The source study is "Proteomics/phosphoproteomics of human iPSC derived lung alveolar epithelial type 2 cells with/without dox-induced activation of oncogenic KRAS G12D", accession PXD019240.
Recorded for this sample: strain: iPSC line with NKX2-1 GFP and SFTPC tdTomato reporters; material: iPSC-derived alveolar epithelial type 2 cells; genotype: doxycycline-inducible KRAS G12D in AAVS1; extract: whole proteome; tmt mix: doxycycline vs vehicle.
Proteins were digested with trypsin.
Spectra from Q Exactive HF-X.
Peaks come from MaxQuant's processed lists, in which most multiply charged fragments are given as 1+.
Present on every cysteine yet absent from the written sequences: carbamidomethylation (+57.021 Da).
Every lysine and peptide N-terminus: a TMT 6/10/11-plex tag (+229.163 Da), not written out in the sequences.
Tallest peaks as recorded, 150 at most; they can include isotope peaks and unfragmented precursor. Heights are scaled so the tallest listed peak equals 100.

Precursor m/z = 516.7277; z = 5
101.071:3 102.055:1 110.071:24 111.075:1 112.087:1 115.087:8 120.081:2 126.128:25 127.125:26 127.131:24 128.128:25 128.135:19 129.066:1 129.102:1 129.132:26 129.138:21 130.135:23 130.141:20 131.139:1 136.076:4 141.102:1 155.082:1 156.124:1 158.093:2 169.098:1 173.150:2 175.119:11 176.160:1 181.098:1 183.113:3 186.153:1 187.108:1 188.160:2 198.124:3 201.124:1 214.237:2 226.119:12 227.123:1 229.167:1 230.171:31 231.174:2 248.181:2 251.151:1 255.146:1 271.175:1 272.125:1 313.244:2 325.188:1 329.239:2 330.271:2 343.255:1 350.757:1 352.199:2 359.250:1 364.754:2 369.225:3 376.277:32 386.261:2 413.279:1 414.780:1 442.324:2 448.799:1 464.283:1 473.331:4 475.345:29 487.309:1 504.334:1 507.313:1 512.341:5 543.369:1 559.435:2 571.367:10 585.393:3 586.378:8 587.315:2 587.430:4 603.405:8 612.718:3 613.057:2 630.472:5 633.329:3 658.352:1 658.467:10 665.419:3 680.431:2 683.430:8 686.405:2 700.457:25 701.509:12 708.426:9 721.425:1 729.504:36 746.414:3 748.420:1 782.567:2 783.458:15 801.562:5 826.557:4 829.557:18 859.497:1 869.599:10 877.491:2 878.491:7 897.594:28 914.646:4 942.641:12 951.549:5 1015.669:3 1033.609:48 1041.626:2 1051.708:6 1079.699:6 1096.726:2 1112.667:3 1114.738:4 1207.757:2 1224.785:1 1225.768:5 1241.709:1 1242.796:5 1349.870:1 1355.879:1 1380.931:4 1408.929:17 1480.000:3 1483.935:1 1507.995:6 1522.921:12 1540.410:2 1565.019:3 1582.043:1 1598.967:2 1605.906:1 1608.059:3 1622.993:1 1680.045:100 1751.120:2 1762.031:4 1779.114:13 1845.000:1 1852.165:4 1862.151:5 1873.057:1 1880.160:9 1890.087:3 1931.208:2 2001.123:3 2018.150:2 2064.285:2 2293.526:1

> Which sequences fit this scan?
KAAPAPGKVGDVTPQVK
Est. probability: 99%

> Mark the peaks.
1680.045 [b11], 729.504 [b3], 376.277 [y1], 230.171 [cleaved tag], 475.345 [y2], 897.594 [b5], 127.125 [tag reporter], 129.132 [tag reporter], 126.128 [tag reporter], 700.457 [y4], 128.128 [tag reporter], 127.131 [tag reporter], 130.135 [tag reporter], 129.138 [tag reporter], 130.141 [tag reporter], 128.135 [tag reporter], 1408.929 [b8], 783.458 [internal-PGKVGD], 1779.114 [b12], 701.509 [a3], 226.119 [internal-PQ], 869.599 [a5], 658.467 [b2], 1880.160 [b13], 586.378 [y3-NH3], 603.405 [y3], 683.430 [y4-NH3], 1507.995 [b9], 1862.151 [b13-H2O], 512.341 [internal-PGK], 630.472 [a2], 826.557 [b4], 1852.165 [a13], 587.430 [b1], 1380.931 [a8], 585.393 [y3-H2O], 1565.019 [b10], 101.071 [Imm-Q], 1480.000 [a9], 198.124 [internal-PQ-CO], 183.113 [internal-VT-H2O], 1751.120 [a12], 559.435 [a1], 680.431 [internal-PAPGK], 231.174 [cleaved tag+i], 272.125 [internal-VGD], 141.102 [internal-AP-CO], 201.124 [internal-VT], 131.139 [tag reporter], 169.098 [internal-AP], 325.188 [internal-PQV], 155.082 [internal-PG], 227.123 [internal-PQ+i], 359.250 [y1-NH3]

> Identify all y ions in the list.
y1, y2, y3 and y4.

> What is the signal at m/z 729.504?
The peak at m/z 729.504 is assigned to b3, which represents the first 3 residues (KAA), charge 1+.

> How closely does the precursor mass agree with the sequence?
The error is +1.5 ppm relative to the theoretical m/z of 516.7269.

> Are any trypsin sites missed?
Uncut after K1 and K8; total 2.